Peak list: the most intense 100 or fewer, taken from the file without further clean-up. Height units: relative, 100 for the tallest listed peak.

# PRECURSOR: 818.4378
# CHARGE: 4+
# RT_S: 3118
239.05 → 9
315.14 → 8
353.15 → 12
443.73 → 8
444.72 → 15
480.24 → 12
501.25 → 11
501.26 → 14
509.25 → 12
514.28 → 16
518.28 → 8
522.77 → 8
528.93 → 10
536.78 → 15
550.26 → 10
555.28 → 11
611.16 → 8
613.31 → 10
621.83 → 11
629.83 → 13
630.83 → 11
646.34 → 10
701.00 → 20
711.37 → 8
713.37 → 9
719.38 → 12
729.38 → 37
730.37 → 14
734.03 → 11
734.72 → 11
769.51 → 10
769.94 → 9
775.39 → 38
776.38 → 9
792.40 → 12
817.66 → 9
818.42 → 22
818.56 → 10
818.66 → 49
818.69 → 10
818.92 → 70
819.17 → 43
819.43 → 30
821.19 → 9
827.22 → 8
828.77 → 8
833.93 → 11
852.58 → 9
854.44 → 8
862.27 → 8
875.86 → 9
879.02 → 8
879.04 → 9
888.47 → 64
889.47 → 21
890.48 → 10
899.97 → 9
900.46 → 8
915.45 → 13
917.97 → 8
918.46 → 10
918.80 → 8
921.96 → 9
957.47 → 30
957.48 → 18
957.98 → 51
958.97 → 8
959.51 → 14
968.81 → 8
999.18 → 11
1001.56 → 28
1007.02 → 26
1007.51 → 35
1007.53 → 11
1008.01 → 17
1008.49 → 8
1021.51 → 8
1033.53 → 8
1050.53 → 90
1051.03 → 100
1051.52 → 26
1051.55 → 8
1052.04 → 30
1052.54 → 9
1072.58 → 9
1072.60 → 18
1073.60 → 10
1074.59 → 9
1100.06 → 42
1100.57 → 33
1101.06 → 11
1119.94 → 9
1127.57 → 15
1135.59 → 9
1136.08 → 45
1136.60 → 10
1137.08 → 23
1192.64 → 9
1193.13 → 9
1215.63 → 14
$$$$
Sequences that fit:
1. FKEIGAELLAVSVDSQFSHLAWINTPRNK (prob. 99%)
PTMs: none; Molecular formula: C149H232N40O43; Calculated monoisotopic mass: 3269.7197 Da; Precursor error: +0.7 ppm; Intensity explained: 36%; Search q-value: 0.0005; Precursor neutral mass: 3269.722 Da; Order not fixed by the main ion series: F1-I4, G5-A6, S15-F17, S18-I23, N24-T25, P26-K29
Fragment assignments:
y4	514.28
y6	729.38
y15 2+	899.97
y16 2+	957.98
y17 2+	1007.51
y18 2+	1051.03
y19 2+	1100.06
y20 2+	1136.08
b4	518.28
b6	646.34
b7	775.39
b8	888.47
b8 2+	444.72
b9	1001.56
b10	1072.60
b10 2+	536.78
b12 2+	629.83
b17 2+	917.97
y6-H2O	711.37
b4-NH3 or b9 2+	501.25
y6 isotope	730.37
b7 isotope	776.38
b8 isotope	889.47
b10 isotope	1073.60

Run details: The sample material stems from Euglena gracilis. The sample: strain: NIES-48; material: cells; treatment: anaerobic (sealed, dark, no shaking, 2 days); medium: nitrogen-free modified Cramer-Myers medium pH 3.5; extract: K-epsilon-GG ubiquitin remnant peptide enrichment; method: timsTOF HT, 60 min gradient, DDA. The digesting enzyme was trypsin. Expect fragment mass errors of up to 0.5 m/z.